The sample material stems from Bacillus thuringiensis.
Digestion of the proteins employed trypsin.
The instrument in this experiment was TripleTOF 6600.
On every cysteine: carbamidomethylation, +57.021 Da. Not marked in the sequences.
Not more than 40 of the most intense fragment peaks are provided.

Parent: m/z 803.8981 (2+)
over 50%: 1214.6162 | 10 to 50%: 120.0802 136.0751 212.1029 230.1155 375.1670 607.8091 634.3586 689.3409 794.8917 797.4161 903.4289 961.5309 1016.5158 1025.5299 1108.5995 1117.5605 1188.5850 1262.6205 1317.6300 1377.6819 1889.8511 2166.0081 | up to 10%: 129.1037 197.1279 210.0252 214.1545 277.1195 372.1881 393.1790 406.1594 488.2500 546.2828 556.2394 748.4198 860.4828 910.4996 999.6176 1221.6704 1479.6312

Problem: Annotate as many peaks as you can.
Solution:
* 546.2828 = y4
* 903.4289 = y7 +GNW
* 1016.5158 = y8 +I
* 1117.5605 = y9 +T
* 1214.6162 = y10 +P
* 607.8091 = y10(2+)
* 1377.6819 = y11 +Y
* 689.3409 = y11(2+)
* 230.1155 = b2 +QT
* 393.1790 = b3 +Y
* 212.1029 = b2-H2O
* 375.1670 = b3-H2O
* 794.8917 = precursor-H2O(2+)
* 136.0751 = Y immonium

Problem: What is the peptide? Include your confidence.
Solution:
1. QTYPTIGNWLEER, high, 99%

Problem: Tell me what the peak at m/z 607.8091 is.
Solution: The peak at m/z 607.8091 is assigned to y10(2+), which represents the last 10 residues (PTIGNWLEER), charge 2+.